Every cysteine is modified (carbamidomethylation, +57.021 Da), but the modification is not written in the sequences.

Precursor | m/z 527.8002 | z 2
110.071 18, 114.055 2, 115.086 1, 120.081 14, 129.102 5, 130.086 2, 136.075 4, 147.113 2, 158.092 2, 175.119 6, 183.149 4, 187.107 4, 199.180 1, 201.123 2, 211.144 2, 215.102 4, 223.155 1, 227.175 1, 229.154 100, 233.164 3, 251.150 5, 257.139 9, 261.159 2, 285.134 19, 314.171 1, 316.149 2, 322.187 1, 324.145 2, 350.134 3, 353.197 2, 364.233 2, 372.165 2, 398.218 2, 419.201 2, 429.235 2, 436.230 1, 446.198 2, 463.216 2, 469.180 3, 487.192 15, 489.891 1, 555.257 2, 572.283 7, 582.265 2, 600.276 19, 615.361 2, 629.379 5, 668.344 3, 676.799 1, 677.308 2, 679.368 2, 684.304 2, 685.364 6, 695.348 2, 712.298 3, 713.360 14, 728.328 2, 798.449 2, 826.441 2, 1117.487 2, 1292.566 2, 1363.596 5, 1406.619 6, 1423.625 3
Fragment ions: 229.154 y2 +PL, 285.134 b2 +HF, 372.165 b3 +S, 487.192 b4 +D, 600.276 b5 +I, 713.360 b6 +L, 826.441 b7 +L, 211.144 y2-H2O, 469.180 b4-H2O, 582.265 b5-H2O, 695.348 b6-H2O, 257.139 a2, 572.283 a5, 685.364 a6, 798.449 a7, 199.180 IL-CO internal, 227.175 IL internal, 316.149 SDI internal, 350.134 FSD internal, 429.235 SDIL internal, 463.216 FSDI internal, 110.071 imm(H), 120.081 imm(F)
Ranking: {"HFSDILLPL": "50%", "HFSDLLLPL": "50%"}
Precursor neutral mass: 1053.586 Da

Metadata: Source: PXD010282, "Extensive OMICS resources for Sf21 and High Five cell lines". Species listed for the study: Spodoptera frugiperda and Trichoplusia ni. Sample conditions: strain: Sf21; material: cells; extract: tryptic peptides, high pH reversed-phase prefractionated; method: MaxQuant Andromeda peak list, HCD FTMS. Digestion protease: trypsin. Where isotope peaks gave a fragment's charge, it was converted to its singly charged m/z.